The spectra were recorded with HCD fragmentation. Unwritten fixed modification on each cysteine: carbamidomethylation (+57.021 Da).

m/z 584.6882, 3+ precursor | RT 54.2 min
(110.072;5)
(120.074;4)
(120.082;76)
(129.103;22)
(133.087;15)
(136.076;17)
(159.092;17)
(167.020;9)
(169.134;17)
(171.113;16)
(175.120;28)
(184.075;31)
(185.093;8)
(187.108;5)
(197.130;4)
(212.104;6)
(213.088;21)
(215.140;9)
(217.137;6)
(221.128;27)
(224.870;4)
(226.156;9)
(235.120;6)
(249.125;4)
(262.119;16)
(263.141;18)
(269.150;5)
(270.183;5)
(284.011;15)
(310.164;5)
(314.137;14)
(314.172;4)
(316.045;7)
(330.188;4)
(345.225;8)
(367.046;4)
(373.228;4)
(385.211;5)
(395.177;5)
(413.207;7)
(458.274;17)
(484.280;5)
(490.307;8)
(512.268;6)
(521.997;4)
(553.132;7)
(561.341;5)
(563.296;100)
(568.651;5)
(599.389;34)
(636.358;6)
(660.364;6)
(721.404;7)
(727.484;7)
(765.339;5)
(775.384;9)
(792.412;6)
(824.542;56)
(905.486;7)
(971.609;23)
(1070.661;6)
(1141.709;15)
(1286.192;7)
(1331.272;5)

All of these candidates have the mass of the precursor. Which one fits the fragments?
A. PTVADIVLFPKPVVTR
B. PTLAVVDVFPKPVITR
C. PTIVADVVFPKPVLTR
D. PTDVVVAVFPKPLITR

PTDVVVAVFPKPLITR, option D.

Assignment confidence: 99%
Explained peaks: 120.082 (imm. F), 171.113 (a2), 175.120 (y1), 270.183 (internal-VVA), 314.137 (b3), 314.172 (internal-DVV), 373.228 (internal-FPK), 385.211 (a4), 413.207 (b4), 484.280 (a5), 512.268 (b5), 599.389 (y5), 727.484 (y6), 824.542 (y7), 971.609 (y8), 1070.661 (y9), 1141.709 (y10)